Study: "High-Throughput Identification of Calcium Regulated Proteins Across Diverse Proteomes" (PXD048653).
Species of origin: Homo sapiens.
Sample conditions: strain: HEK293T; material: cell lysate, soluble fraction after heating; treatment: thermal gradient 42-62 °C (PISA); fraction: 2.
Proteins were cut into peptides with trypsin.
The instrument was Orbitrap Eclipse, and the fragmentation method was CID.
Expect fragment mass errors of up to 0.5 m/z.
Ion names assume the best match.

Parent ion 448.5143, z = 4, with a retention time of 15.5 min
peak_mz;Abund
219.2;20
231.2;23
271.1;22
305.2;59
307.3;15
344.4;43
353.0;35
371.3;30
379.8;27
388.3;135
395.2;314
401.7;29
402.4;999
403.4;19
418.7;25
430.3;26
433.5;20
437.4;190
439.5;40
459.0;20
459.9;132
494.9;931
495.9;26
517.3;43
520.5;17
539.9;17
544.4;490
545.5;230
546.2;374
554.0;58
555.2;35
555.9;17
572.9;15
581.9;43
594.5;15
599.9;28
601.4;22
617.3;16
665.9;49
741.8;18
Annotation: 402.4 = y4 2+, 494.9 = b6 2+, 544.4 = b7 2+, 437.4 = b5 2+, 388.3 = y7 3+, 459.9 = y5 2+, 665.9 = y9 2+, 581.9 = y7 2+, 517.3 = y6 2+, 379.8 = b4 2+, 231.2 = b1 2+, 601.4 = a3
ID: (+304.21)-RPAEDDVPRK(+304.21)
Certainty: 99%
Monoisotopic mass: 1790.0296 Da
Matched intensity: 66%
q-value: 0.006
Neutral mass: 1790.028 Da